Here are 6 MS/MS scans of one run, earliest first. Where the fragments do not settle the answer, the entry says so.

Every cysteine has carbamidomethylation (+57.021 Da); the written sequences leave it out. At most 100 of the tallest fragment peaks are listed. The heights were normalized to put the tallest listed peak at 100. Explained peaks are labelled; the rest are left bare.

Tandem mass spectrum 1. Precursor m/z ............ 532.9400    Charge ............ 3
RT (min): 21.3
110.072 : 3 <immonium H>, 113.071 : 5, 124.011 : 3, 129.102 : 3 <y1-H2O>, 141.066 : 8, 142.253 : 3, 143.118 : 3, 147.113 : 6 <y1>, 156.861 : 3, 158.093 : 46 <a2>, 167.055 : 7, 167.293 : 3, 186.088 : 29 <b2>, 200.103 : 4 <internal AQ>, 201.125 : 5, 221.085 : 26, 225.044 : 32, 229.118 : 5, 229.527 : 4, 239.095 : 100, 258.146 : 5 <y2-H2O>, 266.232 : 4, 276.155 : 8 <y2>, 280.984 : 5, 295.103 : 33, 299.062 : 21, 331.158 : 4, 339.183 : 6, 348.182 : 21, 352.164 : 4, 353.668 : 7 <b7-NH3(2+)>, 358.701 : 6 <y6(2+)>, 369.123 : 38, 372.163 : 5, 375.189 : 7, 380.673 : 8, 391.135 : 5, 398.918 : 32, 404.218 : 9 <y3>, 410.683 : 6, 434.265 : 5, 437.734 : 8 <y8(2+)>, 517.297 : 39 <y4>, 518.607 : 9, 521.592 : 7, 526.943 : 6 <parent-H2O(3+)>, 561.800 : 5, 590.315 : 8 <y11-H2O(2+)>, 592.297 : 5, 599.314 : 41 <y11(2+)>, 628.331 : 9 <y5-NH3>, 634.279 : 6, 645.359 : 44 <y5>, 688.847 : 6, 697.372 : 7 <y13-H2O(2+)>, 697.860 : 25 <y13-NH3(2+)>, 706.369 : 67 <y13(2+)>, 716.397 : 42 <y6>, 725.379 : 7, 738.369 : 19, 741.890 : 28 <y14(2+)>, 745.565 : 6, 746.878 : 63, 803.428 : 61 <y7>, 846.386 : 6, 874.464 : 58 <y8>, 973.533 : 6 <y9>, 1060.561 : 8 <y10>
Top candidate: NAGR[+0.9840]HSVASAQLQEK [good, 90%]

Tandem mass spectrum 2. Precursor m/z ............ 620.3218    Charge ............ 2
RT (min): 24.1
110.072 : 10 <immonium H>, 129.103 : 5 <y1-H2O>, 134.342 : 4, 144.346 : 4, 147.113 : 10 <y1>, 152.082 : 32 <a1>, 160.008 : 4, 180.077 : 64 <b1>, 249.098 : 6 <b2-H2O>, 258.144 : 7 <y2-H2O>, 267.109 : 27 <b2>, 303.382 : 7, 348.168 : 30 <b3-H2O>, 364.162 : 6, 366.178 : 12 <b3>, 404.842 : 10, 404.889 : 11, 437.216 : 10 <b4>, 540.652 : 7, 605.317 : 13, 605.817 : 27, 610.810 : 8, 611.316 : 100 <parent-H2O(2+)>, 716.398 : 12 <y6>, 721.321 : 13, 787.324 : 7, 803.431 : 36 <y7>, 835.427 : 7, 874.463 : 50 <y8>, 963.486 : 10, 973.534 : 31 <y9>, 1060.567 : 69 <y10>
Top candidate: [+42.0106]-HSVASAQLQEK [firm, 99%]

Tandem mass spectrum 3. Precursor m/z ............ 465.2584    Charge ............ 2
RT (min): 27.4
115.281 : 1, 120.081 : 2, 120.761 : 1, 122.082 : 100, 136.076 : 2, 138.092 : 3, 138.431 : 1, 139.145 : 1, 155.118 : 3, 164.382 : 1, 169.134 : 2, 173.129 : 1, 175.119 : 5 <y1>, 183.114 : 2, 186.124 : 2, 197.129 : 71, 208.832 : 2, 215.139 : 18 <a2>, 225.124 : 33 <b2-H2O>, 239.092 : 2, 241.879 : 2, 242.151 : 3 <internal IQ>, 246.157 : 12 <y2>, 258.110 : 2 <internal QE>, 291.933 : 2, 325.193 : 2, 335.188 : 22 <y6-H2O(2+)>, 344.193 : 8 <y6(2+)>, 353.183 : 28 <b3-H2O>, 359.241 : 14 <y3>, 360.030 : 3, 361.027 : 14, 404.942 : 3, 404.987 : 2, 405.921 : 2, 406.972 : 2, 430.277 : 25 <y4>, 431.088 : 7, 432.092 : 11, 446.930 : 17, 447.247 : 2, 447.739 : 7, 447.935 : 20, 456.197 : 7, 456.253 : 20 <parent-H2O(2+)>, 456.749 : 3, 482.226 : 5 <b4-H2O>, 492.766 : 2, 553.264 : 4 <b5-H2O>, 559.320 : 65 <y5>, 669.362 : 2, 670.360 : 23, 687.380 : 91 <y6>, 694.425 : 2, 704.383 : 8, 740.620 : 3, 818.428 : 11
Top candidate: [+42.0106]-SIQEALAR [firm, 99%]

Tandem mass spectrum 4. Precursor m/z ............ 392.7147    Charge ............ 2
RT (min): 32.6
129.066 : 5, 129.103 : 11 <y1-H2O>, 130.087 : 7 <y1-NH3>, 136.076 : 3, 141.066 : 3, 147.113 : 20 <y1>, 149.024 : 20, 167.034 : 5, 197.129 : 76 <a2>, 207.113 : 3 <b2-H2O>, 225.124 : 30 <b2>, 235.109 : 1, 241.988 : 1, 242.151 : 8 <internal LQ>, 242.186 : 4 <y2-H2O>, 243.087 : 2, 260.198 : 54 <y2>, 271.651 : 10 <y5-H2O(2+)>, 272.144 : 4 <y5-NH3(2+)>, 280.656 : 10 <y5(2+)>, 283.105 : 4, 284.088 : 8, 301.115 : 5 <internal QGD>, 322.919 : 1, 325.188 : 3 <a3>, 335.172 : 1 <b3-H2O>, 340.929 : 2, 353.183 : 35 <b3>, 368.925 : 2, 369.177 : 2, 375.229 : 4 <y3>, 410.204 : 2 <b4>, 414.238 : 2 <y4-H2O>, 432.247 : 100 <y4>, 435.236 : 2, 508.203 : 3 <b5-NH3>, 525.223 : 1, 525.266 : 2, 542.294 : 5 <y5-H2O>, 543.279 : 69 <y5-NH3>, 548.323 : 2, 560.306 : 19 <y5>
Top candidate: [-17.0265]-QLQGDLK [firm, 99%]

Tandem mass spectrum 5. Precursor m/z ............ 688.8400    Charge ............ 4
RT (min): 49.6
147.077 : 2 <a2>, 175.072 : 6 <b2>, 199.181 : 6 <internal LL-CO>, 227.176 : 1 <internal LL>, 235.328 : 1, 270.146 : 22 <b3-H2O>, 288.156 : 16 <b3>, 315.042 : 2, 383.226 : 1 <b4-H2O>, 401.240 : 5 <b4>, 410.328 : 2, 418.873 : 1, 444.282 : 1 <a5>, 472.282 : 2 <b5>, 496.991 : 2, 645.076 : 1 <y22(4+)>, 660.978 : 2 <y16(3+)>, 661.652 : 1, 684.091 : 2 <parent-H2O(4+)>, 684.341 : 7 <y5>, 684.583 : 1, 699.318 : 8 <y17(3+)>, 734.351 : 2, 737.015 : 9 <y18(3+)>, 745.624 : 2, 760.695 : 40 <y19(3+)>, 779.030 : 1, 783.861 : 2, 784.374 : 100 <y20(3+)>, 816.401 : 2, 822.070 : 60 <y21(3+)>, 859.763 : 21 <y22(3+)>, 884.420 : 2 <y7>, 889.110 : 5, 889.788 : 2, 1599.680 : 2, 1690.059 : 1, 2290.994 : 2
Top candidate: SSLLAALDEERPGRQEDAEYQAFR selected as M+1 [fair, 80%] / SSLLAALDEERPGRQ[+0.9840]EDAEYQAFR [speculative, 10%]
A deamidated peptide is hard to tell from a heavier isotope of the unmodified one.

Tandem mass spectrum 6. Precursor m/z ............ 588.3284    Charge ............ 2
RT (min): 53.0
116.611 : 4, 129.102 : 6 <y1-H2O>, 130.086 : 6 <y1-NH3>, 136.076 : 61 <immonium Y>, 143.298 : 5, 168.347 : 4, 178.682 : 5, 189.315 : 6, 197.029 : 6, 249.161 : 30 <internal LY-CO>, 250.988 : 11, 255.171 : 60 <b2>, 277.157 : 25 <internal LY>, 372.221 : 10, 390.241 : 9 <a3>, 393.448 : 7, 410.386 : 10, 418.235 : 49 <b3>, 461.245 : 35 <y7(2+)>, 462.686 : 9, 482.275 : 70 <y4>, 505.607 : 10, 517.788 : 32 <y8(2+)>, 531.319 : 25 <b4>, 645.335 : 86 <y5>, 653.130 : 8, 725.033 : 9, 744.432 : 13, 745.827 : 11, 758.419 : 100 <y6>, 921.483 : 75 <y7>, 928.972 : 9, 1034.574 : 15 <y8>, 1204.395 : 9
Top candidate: [+42.0106]-VLYLYPTHK [firm, 99%]

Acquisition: Origin (species): Homo sapiens. Enzyme: trypsin. Fragmentation = HCD.